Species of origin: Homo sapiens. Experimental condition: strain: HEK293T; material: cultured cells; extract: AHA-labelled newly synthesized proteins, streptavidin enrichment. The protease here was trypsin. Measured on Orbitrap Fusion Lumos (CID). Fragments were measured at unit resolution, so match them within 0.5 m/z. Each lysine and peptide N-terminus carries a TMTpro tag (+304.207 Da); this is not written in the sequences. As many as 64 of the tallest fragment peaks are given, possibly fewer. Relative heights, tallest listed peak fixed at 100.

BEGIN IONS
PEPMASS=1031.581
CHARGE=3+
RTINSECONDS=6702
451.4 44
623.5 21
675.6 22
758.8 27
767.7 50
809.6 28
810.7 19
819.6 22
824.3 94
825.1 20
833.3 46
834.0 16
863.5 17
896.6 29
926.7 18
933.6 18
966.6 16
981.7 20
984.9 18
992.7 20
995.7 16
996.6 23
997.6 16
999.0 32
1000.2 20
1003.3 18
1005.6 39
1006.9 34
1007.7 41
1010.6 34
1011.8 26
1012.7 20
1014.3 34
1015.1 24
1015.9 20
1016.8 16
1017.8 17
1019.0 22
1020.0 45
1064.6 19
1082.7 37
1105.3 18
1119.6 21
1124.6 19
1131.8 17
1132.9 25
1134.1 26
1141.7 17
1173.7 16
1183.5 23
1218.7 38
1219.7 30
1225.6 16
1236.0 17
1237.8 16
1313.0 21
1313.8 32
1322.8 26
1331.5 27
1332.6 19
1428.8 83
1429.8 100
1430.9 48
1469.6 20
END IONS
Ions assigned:
1131.8,y11
1428.8,y14 +PEA
1141.7,y23++
995.7,b7
675.6,b11++
833.3,b14++ +TTL
981.7,b17++ +PEA
1064.6,b8-H2O
1218.7,b10-H2O
824.3,b14-H2O++
896.6,a6
1082.7,b8 or b19++
Possible identities: {"GLAHQLASPGLTTLPEASDVGSITLALR": "90%"}
Modifications: only the fixed ones | Molecular formula: C130[13C]7H231N35[15N]2O43 | Monoisotopic mass: 3091.7202 Da | Matched intensity: 25% | Cleavages seen: 5 of 27 | Precursor neutral mass: 3091.721 Da | Stretches of unproven order: G1-Q5, L6-A7, S8-L11, T12-L14, P15-A17, S18-R28